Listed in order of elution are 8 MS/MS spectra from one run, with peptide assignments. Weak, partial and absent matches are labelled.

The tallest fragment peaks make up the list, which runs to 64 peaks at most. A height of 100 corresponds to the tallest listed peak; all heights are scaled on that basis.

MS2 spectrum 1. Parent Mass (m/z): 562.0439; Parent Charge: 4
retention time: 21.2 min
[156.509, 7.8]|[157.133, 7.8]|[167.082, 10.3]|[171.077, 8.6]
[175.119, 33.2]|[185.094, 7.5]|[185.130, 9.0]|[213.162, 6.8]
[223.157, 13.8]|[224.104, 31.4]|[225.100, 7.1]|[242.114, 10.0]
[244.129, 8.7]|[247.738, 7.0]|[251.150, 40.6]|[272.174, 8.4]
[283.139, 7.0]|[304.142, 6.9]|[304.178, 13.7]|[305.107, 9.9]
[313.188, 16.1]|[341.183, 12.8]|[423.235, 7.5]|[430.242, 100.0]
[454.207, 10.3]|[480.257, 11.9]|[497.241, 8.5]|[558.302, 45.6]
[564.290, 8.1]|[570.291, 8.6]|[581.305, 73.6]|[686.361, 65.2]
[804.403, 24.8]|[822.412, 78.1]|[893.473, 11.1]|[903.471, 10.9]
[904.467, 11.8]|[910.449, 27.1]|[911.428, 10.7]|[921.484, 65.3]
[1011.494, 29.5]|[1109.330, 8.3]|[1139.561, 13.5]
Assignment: HLATGTPSGVIAGATSHQQPSAR at M+1 (prob. 99%)
Ions assigned:
m/z 430.242: y4
m/z 822.412: b9
m/z 581.305: b6
m/z 921.484: b10
m/z 686.361: y6
m/z 558.302: y5
m/z 251.150: b2
m/z 175.119: y1
m/z 224.104: PSG-H2O internal
m/z 1011.494: y9
m/z 910.449: y8
m/z 804.403: b9-H2O
m/z 313.188: IAGA internal
m/z 223.157: a2
m/z 304.178: b3-H2O
m/z 1139.561: y11
m/z 341.183: PSGV internal
m/z 480.257: b5
m/z 904.467: b10-H2O iso1
m/z 903.471: b10-H2O
m/z 167.082: PS-H2O internal
m/z 454.207: TSHQ internal
m/z 242.114: PSG internal
m/z 185.130: LA internal
m/z 244.129: SGV internal
m/z 570.291: y11²⁺
m/z 497.241: y9-H2O²⁺
m/z 157.133: LA-CO internal
m/z 423.235: b4
m/z 185.094: PS internal
m/z 225.100: SH internal
m/z 213.162: VI internal

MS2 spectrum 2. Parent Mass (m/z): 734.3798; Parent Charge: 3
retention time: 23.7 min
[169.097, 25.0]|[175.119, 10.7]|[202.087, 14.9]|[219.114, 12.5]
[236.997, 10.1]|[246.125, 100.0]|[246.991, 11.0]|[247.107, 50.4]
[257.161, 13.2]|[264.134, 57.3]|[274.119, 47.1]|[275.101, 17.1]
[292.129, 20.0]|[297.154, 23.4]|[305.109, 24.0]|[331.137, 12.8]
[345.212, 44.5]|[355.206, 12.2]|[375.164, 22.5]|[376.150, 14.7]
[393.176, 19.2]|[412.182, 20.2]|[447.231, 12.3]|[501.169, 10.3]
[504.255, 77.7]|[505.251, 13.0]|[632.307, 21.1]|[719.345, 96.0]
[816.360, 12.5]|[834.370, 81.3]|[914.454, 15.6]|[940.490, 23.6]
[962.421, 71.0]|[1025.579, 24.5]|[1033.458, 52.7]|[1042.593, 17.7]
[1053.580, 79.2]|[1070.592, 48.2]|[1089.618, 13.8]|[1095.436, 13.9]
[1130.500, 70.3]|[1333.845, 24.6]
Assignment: QYTPTRPILPAQDSQGSQGR at M+1 (prob. 99%)
Ions assigned:
m/z 719.345: y7
m/z 834.370: y8
m/z 1053.580: b9-NH3
m/z 504.255: y5
m/z 962.421: y9
m/z 1130.500: y11
m/z 264.134: a2
m/z 1033.458: y10
m/z 1070.592: b9
m/z 274.119: b2-H2O
m/z 169.097: PA internal
m/z 940.490: b8-NH3
m/z 297.154: PAQ internal
m/z 375.164: b3-H2O
m/z 632.307: y6
m/z 412.182: PAQD internal
m/z 292.129: b2
m/z 393.176: b3
m/z 275.101: b2-NH3
m/z 376.150: b3-NH3
m/z 816.360: y8-H2O
m/z 447.231: y4
m/z 355.206: PTR internal
m/z 175.119: y1

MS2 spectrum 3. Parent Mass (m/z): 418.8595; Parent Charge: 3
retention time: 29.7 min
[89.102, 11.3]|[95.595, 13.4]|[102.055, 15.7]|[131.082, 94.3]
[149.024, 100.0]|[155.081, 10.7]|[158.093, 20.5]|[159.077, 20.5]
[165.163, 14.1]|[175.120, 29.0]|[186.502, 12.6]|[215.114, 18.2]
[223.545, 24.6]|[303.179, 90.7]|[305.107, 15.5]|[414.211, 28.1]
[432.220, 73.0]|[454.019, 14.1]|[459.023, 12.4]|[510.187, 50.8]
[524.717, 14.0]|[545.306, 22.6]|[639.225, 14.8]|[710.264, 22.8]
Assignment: SALAEEALEAGR plus a calcium ion in place of two protons (+37.947 Da), site not determined (prob. 90%)
Ions assigned:
m/z 131.082: a2
m/z 303.179: y3
m/z 432.220: y4
m/z 510.187: b5
m/z 175.120: y1
m/z 414.211: y4-H2O
m/z 710.264: b7
m/z 545.306: y5
m/z 158.093: y1-NH3
m/z 159.077: b2
m/z 215.114: y2-NH3
m/z 102.055: imm(E)
m/z 639.225: b6

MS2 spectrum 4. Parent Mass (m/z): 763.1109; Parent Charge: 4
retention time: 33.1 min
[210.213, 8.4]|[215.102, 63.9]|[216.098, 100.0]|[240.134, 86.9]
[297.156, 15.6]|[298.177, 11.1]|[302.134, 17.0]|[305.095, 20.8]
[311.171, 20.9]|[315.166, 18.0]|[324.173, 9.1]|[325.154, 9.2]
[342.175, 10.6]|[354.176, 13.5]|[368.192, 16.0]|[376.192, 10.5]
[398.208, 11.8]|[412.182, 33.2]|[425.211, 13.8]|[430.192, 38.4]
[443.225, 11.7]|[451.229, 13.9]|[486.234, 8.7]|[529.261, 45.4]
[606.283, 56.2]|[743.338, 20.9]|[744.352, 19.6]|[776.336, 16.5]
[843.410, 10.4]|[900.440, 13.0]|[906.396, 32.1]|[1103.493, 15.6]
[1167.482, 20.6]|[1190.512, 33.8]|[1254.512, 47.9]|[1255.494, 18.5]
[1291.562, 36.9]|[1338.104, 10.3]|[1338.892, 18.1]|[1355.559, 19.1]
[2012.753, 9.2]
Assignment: DVSQVTGGVGAPAAAGTGPVTSGGM(ox)YHTENSR at M+2 (prob. 90%)
Ions assigned:
m/z 216.098: SQ internal
m/z 240.134: APA internal
m/z 215.102: b2
m/z 606.283: y5
m/z 1254.512: y11
m/z 529.261: b5
m/z 430.192: b4
m/z 1291.562: y12-CH4SO
m/z 1190.512: y11-CH4SO
m/z 412.182: b4-H2O
m/z 906.396: y7
m/z 743.338: y6
m/z 311.171: APAA internal
m/z 1167.482: y10
m/z 744.352: b8
m/z 1355.559: y12
m/z 315.166: VSQ internal
m/z 302.134: b3
m/z 776.336: y14²⁺
m/z 368.192: PAAAG internal
m/z 297.156: GAPA internal
m/z 900.440: b10
m/z 298.177: PVT internal
m/z 376.192: y3
m/z 843.410: b9

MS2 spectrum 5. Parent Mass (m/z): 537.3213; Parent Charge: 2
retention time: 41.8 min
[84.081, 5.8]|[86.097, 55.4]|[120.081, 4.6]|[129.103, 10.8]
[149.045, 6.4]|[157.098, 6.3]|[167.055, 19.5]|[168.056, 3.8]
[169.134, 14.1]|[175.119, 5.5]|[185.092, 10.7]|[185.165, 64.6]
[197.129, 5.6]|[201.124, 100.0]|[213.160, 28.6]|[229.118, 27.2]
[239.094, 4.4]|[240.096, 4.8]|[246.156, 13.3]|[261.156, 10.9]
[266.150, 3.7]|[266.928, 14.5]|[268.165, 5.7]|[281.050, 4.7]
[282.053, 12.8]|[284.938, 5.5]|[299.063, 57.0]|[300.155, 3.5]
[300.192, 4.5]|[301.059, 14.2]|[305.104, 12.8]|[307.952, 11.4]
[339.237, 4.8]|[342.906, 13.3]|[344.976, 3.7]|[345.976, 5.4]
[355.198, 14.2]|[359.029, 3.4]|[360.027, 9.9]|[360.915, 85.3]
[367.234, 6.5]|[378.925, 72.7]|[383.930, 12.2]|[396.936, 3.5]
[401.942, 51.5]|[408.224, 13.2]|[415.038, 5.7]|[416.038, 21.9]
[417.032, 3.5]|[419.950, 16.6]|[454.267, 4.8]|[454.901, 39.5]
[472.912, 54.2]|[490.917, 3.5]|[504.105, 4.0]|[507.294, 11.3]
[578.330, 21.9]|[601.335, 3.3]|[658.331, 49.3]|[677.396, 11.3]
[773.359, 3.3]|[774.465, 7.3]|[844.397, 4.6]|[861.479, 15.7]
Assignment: VLSPVAVFNK (prob. 95%)
Ions assigned:
m/z 185.165: a2
m/z 86.097: imm(L/I)
m/z 213.160: b2
m/z 578.330: y5
m/z 861.479: y8
m/z 355.198: SPVA internal
m/z 408.224: y3
m/z 677.396: y6
m/z 507.294: y4
m/z 261.156: y2
m/z 129.103: y1-H2O
m/z 367.234: PVAV internal
m/z 84.081: imm(K-NH3)
m/z 268.165: PVA internal
m/z 120.081: imm(F)
m/z 300.192: b3

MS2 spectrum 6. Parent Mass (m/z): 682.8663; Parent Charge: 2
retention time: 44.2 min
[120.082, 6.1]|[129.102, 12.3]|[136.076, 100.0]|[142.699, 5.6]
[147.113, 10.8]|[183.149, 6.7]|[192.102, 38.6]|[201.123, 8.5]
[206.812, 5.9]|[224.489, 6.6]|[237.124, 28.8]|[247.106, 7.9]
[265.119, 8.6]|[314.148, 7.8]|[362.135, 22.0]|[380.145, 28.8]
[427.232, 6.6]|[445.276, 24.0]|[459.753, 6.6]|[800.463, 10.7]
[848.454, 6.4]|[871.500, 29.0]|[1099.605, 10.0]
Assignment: YTDIANQIANLK at M+1 (prob. 99%)
Ions assigned:
m/z 136.076: imm(Y)
m/z 871.500: y8
m/z 380.145: b3
m/z 237.124: a2
m/z 445.276: y4
m/z 362.135: b3-H2O
m/z 129.102: y1-H2O
m/z 147.113: y1
m/z 800.463: y7
m/z 1099.605: y10
m/z 265.119: b2
m/z 247.106: b2-H2O
m/z 314.148: ANQ internal
m/z 427.232: IANQ internal

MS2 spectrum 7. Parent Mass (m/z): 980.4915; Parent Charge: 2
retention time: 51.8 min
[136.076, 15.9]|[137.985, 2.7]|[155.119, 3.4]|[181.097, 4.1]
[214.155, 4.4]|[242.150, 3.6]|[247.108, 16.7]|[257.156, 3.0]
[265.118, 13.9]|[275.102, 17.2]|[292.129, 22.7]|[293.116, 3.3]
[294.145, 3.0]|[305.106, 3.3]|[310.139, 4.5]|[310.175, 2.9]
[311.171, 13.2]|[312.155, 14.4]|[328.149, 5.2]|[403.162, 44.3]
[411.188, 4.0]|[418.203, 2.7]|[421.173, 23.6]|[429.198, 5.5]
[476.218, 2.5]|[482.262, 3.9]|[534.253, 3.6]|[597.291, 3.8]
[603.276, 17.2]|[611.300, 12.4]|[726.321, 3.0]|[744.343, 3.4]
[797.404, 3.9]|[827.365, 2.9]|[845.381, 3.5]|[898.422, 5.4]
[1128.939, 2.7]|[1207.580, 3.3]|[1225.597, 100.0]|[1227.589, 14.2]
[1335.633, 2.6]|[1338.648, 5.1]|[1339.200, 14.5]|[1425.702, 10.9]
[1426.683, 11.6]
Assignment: EYQLSIPTETSVETAYK at M+1 (prob. 99%)
Ions assigned:
m/z 1225.597: y11
m/z 403.162: b3-H2O
m/z 421.173: b3
m/z 292.129: YQ internal
m/z 603.276: b5-H2O
m/z 275.102: b2-H2O
m/z 136.076: imm(Y)
m/z 265.118: a2
m/z 611.300: y5
m/z 1425.702: y13
m/z 429.198: PTET internal
m/z 328.149: PTE internal
m/z 310.139: PTE-H2O internal
m/z 214.155: QL-CO internal
m/z 482.262: y4
m/z 797.404: y7
m/z 534.253: b4
m/z 242.150: QL internal
m/z 1207.580: y11-H2O
m/z 293.116: b2
m/z 310.175: y2

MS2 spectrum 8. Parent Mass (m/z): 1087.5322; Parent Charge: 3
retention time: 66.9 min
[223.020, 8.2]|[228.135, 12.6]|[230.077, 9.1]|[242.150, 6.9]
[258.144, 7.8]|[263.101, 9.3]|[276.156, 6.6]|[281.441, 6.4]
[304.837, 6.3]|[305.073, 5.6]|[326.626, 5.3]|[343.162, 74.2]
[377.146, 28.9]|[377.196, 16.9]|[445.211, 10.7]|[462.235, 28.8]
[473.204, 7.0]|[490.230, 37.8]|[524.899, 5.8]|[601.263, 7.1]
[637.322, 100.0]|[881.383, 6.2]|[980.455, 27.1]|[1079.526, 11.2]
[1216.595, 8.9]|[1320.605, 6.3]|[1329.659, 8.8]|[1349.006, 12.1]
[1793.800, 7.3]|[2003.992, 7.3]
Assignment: INDFIQVSDVEGLEN(deam)GAQLHVVEDPYTEK at M+1 (prob. 55%) or INDFIQVSDVEGLENGAQLHVVEDPYTEK at M+2 (prob. 25%) or something else (prob. 20%)
Deamidation and a 13C precursor both add about 1 Da.
Ions assigned (first sequence):
m/z 637.322: y5
m/z 343.162: b3
m/z 490.230: b4
m/z 377.146: NDF internal
m/z 462.235: a4
m/z 980.455: y8
m/z 377.196: y3
m/z 228.135: b2
m/z 1079.526: y9
m/z 263.101: DF internal
m/z 230.077: ND internal
m/z 1216.595: y10
m/z 1329.659: y11
m/z 258.144: y2-H2O
m/z 473.204: b4-NH3
m/z 242.150: IQ internal
m/z 276.156: y2
m/z 1320.605: y24-NH3²⁺
m/z 881.383: y7

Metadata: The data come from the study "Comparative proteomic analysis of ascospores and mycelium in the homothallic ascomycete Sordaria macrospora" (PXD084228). Sample source (organism): Sordaria macrospora. The study compares the proteomes of wild-type Sordaria macrospora sexual spores (ascospores) and vegetative mycelium to understand spore stress resistance. Three biological replicates per stage were analysed by label-free quantitative LC-MS after gel fractionation of each sample. Mycelium (liquid SWG, 4 days) or ascospores (solid SWG, 9-12 days) ground in liquid nitrogen, lysed; 12% SDS-PAGE lanes cut into 6 slices, in-gel digestion, C18 STAGE tips; nanoLC C18 on Q Exactive HF, data-dependent top-10 HCD. The digest was prepared with trypsin. Mass spectrometer Q Exactive HF, fragmentation HCD.